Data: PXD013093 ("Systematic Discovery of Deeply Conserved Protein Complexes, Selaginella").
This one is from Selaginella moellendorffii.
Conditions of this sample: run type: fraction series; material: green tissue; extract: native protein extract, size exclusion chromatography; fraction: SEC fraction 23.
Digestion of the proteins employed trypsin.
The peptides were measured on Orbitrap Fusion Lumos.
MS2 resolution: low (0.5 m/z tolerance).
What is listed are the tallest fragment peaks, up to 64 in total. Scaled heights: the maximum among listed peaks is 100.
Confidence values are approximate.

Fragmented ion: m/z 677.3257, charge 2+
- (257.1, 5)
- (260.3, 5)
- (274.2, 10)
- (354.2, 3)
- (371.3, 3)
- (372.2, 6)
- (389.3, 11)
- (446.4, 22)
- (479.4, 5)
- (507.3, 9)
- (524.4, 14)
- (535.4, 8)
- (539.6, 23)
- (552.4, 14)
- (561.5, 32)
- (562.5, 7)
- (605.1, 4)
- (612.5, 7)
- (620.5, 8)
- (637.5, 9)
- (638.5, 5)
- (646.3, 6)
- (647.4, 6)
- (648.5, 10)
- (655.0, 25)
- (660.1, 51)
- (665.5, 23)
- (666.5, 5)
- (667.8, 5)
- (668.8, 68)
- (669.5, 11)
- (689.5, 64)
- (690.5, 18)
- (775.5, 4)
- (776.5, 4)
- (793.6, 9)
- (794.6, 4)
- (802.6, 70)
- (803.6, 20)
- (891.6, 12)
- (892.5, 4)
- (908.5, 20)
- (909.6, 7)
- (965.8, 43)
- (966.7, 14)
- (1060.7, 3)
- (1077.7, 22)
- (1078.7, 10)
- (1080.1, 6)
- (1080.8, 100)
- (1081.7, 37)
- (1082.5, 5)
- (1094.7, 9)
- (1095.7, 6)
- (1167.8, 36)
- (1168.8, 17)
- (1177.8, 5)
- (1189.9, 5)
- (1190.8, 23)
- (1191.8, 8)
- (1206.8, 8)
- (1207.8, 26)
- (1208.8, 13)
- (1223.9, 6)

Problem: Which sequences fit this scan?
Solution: WSDYIQDWIK - 0.99

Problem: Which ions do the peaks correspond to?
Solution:
mz,ion
260.3,y2+
274.2,b2+
371.3,b3-H2O+
389.3,b3+
446.4,y3+
524.4,a4+
535.4,b4-NH3+
552.4,b4+
561.5,y4+
562.5,y4+ isotope
647.4,b5-H2O+
665.5,b5+
666.5,b5+ isotope
689.5,y5+
690.5,y5+ isotope
775.5,b6-H2O+
793.6,b6+
794.6,b6+ isotope
802.6,y6+
803.6,y6+ isotope
891.6,b7-NH3+
892.5,b7-NH3+ isotope
908.5,b7+
909.6,b7+ isotope
965.8,y7+
966.7,y7+ isotope
1080.8,y8+
1081.7,y8+ isotope
1094.7,b8+
1095.7,b8+ isotope
1167.8,y9+
1168.8,y9+ isotope
1207.8,b9+
1208.8,b9+ isotope